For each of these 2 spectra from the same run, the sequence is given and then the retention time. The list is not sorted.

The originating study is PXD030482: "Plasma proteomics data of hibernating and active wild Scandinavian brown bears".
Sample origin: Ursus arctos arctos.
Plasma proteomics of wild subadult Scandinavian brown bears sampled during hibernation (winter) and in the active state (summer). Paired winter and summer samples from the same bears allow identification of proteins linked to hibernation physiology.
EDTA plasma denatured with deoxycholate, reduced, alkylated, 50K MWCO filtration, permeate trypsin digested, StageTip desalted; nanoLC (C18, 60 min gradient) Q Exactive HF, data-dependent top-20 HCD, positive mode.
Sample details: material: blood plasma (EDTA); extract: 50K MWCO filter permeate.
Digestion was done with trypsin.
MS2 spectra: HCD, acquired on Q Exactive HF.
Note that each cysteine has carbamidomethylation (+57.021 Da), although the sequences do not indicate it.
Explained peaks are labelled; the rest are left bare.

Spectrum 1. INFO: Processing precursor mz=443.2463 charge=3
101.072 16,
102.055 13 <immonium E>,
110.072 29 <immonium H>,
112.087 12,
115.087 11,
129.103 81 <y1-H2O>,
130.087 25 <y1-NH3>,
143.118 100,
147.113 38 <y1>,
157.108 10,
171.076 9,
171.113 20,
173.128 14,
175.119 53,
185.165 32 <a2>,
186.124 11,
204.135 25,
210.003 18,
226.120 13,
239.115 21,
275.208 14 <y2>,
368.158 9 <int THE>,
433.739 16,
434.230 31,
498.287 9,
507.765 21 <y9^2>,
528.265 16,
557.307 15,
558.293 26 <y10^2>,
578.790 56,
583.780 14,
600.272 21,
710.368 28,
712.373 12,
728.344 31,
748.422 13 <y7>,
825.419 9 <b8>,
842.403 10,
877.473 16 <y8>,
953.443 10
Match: LVTHEGSTVEKK, very high
Recorded at 16.2 min

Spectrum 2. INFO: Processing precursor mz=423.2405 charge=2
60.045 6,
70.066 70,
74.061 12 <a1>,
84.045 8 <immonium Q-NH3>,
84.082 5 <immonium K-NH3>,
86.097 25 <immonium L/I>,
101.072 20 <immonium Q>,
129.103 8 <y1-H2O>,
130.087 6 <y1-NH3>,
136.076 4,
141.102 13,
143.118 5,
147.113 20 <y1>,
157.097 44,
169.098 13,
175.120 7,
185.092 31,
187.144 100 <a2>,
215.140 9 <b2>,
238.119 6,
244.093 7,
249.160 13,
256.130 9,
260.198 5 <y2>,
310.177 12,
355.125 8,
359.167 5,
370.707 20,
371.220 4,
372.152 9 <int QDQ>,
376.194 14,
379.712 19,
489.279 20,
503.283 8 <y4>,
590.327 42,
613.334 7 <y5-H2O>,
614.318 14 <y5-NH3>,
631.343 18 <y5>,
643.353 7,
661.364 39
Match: TLQDQLK, high
Recorded at 20.0 min